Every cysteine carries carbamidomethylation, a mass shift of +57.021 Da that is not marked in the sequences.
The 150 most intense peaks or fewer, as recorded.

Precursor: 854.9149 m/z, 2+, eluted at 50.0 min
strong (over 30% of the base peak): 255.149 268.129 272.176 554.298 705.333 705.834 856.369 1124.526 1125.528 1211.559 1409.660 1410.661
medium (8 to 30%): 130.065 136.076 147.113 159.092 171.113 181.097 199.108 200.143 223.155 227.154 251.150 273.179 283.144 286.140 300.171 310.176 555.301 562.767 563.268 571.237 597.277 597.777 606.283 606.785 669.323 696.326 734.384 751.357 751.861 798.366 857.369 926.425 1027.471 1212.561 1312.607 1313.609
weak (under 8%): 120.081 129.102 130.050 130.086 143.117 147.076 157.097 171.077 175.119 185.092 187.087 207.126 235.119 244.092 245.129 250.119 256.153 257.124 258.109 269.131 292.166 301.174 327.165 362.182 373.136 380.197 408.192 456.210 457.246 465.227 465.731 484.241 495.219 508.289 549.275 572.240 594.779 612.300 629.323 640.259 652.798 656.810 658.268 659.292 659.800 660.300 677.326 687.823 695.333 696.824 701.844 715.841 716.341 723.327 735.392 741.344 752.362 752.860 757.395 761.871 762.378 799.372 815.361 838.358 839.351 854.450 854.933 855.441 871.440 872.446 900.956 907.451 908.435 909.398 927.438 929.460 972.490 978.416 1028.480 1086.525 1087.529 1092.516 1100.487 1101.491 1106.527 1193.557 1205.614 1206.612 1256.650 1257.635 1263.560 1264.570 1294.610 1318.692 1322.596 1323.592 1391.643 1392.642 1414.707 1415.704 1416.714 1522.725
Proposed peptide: WLPTSPTQEDPFYK, 0.99
Modifications: none
Theoretical neutral mass: 1707.8144 Da
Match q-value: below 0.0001
Source protein: Uncharacterized protein (GPY51_24375, A0A6L9JSM4)
Position in protein: 56-69
Species: Photorhabdus laumondii
Fragment annotation: 147.11 [y1] | 310.18 [y2] | 457.25 [y3] | 554.30 [y4] | 669.32 [y5] | 798.37 [y6] | 926.43 [y7] | 1027.47 [y8] | 1124.53 [y9] | 562.77 [y9(2+)] | 1211.56 [y10] | 606.28 [y10(2+)] | 1312.61 [y11] | 656.81 [y11(2+)] | 1409.66 [y12] | 705.33 [y12(2+)] | 761.87 [y13(2+)] | 300.17 [b2] | 129.10 [y1-18] | 130.09 [y1-17] | 292.17 [y2-18] | 909.40 [y7-17] | 1193.56 [y10-18] | 597.28 [y10-18(2+)] | 1391.64 [y12-18] | 696.33 [y12-18(2+)] | 272.18 [a2] | 157.10 [internal SP-28] | 171.11 [internal PT-28] | 181.10 [internal PT-18] | 185.09 [internal SP] | 199.11 [internal PT] | 245.13 [internal PF] | 258.11 [internal QE] | 268.13 [internal PTS-18] | 286.14 [internal PTS] | 327.17 [internal PTQ] | 373.14 [internal QED] | 408.19 [internal PFY] | 456.21 [internal PTQE] | 484.24 [internal PTSPT] | 571.24 [internal PTQED] | 612.30 [internal PTSPTQ] | 120.08 [imm(F)] | 136.08 [imm(Y)] | 159.09 [imm(W)] | 269.13 [internal PTS-18 M+1] | 273.18 [a2 M+1] | 301.17 [b2 M+1] | 555.30 [y4 M+1] | 563.27 [y9(2+) M+1] | 572.24 [internal PTQED M+1] | 597.78 [y10-18(2+) M+1] | 606.79 [y10(2+) M+1] | 696.82 [y12-18(2+) M+1] | 705.83 [y12(2+) M+1] | 762.38 [y13(2+) M+1] | 799.37 [y6 M+1] | 927.44 [y7 M+1] | 1028.48 [y8 M+1] | 1125.53 [y9 M+1] | 1212.56 [y10 M+1] | 1313.61 [y11 M+1] | 1392.64 [y12-18 M+1] | 1410.66 [y12 M+1]
Probably co-isolated: HIEDSIPHVCELALGGTAVGTGLNTHPEYAVR (4+), giving 175.12 [y1] | 251.15 [b2] | 380.20 [b3] | 495.22 [b4] | 508.29 [y4] | 695.33 [b6] | 734.38 [y6] | 871.44 [y7] | 929.46 [b8] | 972.49 [y8] | 1086.53 [y9] | 1256.65 [y11] | 1414.71 [y13]

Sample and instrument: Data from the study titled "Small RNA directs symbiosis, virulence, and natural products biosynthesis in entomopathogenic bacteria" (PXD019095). This one is from Photorhabdus laumondii. Peptides were generated by digestion with trypsin. The spectra were recorded on Q Exactive.